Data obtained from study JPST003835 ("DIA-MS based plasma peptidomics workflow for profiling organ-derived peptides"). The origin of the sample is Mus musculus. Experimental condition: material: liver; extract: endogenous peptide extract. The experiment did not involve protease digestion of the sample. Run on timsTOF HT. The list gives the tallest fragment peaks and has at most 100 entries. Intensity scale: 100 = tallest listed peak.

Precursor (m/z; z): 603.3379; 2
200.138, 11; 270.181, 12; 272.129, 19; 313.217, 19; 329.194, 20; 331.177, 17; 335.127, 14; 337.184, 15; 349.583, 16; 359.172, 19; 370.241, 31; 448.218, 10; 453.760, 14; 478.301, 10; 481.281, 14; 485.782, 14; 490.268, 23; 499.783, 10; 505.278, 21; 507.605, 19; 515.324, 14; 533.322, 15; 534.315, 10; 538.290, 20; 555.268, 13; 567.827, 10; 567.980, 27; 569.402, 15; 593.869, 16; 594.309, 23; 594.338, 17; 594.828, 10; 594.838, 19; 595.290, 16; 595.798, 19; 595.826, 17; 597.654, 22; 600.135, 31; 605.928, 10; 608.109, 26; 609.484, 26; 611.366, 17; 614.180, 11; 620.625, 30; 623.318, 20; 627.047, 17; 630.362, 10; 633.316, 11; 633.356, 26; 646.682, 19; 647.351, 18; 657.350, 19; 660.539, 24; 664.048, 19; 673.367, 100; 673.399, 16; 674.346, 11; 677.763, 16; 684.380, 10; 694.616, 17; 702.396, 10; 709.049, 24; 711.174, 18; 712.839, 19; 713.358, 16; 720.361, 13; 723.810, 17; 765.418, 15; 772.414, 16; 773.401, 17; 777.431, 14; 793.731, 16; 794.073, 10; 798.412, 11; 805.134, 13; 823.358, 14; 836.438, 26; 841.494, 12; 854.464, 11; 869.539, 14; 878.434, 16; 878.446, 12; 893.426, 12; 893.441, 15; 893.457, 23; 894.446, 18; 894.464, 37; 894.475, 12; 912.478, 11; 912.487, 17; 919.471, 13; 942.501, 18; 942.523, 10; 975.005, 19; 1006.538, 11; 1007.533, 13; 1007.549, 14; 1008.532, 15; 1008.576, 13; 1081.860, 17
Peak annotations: 200.138 = b2, 337.184 = y6++, 370.241 = b4, 505.278 = y4, 567.827 = y10++, 594.338 = p-H2O++, 594.828 = p-NH3++, 594.838 = p-H2O++ iso1, 630.362 = b6, 673.367 = y6, 684.380 = b7-NH3, 836.438 = y7, 893.457 = y8, 894.475 = b9-H2O, 912.487 = b9, 1006.538 = y9, 1007.533 = y9 iso1, 1008.532 = y9 iso2
Possible identities: {"AKIGYPAPNFK": 0.99}
Monoisotopic mass: 1204.6604 Da
Share of listed intensity explained: 21%
Bonds covered: 8 of 10
Protein's organism: Mus musculus
Observed mass: 1204.661 Da
Order not shown by the fragments: P8-N9, F10-K11